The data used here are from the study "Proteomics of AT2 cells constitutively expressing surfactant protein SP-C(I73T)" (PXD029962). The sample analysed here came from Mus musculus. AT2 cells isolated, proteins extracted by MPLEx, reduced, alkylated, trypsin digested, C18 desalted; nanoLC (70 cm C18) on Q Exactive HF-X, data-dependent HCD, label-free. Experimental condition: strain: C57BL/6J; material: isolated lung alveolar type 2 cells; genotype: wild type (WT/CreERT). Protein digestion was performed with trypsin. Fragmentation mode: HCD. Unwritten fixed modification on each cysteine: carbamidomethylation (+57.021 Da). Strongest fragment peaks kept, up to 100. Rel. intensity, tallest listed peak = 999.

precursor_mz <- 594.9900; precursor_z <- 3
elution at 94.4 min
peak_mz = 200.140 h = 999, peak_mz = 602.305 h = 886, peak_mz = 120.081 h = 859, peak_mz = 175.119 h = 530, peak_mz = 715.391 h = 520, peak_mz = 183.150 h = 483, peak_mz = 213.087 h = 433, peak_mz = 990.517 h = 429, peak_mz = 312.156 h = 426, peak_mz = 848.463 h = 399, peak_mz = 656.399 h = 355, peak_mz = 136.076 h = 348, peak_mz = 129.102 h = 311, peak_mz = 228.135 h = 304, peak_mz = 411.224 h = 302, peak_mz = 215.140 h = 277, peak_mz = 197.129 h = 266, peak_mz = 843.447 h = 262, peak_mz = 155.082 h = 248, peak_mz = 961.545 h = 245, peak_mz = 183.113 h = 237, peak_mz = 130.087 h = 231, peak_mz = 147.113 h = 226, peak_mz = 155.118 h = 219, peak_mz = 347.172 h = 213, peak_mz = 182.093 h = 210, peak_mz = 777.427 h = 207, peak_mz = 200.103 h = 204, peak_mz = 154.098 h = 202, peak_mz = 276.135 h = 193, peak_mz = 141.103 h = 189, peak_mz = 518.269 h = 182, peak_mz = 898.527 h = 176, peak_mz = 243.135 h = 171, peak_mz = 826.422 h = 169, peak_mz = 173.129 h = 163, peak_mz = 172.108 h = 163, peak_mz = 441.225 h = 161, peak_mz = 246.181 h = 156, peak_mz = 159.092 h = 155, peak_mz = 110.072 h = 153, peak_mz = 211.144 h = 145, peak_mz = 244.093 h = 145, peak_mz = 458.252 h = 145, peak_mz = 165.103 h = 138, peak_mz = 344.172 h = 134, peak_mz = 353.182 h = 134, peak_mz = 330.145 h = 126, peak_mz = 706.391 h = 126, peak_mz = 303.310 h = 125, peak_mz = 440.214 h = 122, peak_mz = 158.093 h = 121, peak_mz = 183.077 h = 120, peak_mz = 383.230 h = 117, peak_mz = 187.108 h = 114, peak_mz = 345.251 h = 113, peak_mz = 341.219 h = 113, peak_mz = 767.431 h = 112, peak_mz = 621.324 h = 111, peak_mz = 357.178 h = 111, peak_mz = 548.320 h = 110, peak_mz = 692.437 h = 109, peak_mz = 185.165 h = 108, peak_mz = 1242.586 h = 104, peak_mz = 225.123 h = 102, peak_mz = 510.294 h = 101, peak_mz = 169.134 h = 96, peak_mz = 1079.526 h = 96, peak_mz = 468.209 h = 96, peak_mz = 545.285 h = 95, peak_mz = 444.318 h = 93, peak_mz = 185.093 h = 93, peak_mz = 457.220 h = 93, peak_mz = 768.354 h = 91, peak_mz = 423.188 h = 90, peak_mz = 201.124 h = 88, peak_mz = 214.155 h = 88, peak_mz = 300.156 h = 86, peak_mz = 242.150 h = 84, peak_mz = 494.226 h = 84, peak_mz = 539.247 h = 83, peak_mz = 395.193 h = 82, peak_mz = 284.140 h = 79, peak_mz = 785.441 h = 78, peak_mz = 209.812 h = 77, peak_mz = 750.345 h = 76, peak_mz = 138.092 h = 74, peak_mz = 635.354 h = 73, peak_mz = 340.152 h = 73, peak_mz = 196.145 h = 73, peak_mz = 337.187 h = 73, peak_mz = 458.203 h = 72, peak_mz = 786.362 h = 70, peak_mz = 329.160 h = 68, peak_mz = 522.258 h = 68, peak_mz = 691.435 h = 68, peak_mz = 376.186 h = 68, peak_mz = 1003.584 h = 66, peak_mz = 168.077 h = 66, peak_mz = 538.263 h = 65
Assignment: QLDQAETVLEPDVVVK
Confidence: 0.90
Modified residues: none; Calculated monoisotopic mass: 1781.9411 Da; Precursor mass error: +4.0 ppm; Bond coverage: 10 of 15; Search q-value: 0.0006
Labelled peaks: 129.102 -> y(1)-H2O, 130.087 -> y(1)-NH3, 147.113 -> y(1), 173.129 -> y(3)²⁺, 214.155 -> a(2), 225.123 -> b(2)-NH3, 242.150 -> b(2), 246.181 -> y(2), 340.152 -> b(3)-NH3, 345.251 -> y(3), 357.178 -> b(3), 444.318 -> y(4), 468.209 -> b(4)-NH3, 538.263 -> b(5)-H2O, 539.247 -> b(5)-NH3, 656.399 -> y(6), 767.431 -> y(7)-H2O, 768.354 -> b(7)-H2O, 785.441 -> y(7), 786.362 -> b(7), 898.527 -> y(8)
Likely co-fragmented peptide: QAFQIGSPWR (2+), giving 175.119 -> y(1), 200.103 -> b(2), 347.172 -> b(3), 458.252 -> y(3), 545.285 -> y(4), 602.305 -> y(5), 715.391 -> y(6), 843.447 -> y(7), 990.517 -> y(8)